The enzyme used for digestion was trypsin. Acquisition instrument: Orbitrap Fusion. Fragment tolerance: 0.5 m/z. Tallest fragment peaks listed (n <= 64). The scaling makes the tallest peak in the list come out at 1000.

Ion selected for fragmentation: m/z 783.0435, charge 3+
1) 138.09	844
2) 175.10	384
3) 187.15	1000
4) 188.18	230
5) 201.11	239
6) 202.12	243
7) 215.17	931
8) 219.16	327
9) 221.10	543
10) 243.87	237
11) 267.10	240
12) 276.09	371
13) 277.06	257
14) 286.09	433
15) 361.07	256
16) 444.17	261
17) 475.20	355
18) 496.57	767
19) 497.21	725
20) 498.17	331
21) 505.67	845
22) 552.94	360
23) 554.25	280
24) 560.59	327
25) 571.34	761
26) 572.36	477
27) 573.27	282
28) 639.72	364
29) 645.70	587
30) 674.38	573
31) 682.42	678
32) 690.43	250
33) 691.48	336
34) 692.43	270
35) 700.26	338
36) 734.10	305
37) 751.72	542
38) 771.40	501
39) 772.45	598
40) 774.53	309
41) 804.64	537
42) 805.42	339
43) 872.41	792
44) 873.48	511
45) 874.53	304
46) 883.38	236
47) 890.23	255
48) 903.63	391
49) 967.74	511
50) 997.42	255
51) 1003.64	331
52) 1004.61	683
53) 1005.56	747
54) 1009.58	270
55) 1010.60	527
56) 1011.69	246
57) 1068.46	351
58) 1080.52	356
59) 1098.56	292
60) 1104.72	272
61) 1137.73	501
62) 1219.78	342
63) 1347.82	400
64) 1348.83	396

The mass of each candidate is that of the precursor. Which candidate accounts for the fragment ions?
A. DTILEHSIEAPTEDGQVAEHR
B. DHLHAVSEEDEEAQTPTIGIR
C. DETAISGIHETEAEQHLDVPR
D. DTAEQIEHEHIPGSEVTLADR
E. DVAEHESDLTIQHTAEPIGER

E - DVAEHESDLTIQHTAEPIGER. Count of matched b and y ions: 6 for A, 1 for B, 5 for C, 5 for D and 13 for E.

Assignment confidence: 0.99
Peak annotations:
  175.10 y1
  187.15 a2
  215.17 b2
  286.09 b3
  361.07 y3
  554.25 y5-NH3
  571.34 y5
  700.26 y6
  771.40 y7
  872.41 y8
  873.48 y8 13C
  883.38 b8
  1009.58 y9